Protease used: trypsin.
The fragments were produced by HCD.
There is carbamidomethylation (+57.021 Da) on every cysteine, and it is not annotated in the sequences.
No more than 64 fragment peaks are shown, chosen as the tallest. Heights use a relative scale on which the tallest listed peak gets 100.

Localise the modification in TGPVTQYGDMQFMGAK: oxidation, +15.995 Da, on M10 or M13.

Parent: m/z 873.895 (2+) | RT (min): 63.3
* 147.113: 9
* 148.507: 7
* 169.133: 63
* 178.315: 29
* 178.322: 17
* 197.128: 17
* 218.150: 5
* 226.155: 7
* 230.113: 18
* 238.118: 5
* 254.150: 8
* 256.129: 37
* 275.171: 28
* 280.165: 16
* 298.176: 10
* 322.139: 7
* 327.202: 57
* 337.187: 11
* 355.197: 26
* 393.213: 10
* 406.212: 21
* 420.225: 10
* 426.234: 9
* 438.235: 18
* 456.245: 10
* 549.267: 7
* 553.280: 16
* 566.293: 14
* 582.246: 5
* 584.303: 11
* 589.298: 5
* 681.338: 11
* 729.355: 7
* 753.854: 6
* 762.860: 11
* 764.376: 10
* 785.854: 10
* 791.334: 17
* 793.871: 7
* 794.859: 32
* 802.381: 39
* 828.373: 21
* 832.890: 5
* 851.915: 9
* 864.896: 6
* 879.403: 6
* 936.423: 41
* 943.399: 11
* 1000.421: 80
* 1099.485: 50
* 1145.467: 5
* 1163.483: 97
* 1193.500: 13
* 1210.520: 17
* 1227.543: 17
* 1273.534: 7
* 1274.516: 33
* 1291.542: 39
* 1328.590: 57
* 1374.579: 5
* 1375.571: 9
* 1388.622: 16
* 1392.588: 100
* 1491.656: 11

The site is M10: TGPVTQYGDM[Oxidation]QFMGAK. y4+ at 406.212, y5+ at 553.280 and y6+ at 681.338: consistent with M10, not with M13.

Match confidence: confident, 99%
Peaks accounted for: y1+ = 147.113, y2+ = 218.150, y3+ = 275.171, y4+ = 406.212, y5+ = 553.280, y6+ = 681.338, y7+ = 828.373, y8+ = 943.399, y9+ = 1000.421, y10+ = 1163.483, y10++ = 582.246, y11+ = 1291.542, y12+ = 1392.588, y13+ = 1491.656, y14++ = 794.859, b3+ = 256.129, b4+ = 355.197, b5+ = 456.245, b6+ = 584.303, y7-CH4SO+ = 764.376, y8-CH4SO+ = 879.403, y9-CH4SO+ = 936.423, y10-CH4SO+ = 1099.485, y10-H2O+ = 1145.467, y11-CH4SO+ = 1227.543, y11-H2O+ = 1273.534, y11-NH3+ = 1274.516, y12-CH4SO+ = 1328.590, y12-H2O+ = 1374.579, y12-NH3+ = 1375.571, y14-CH4SO++ = 762.860, y14-H2O++ = 785.854, b3-H2O+ = 238.118, b4-H2O+ = 337.187, b5-H2O+ = 438.235, b6-H2O+ = 566.293, b7-H2O+ = 729.355, a4+ = 327.202, parent-H2O++ = 864.896, int PV-CO = 169.133, int PV = 197.128, int TQ = 230.113, int GPV = 254.150, int PVT-H2O = 280.165, int PVT = 298.176, int PVTQ = 426.234, int PVTQY = 589.298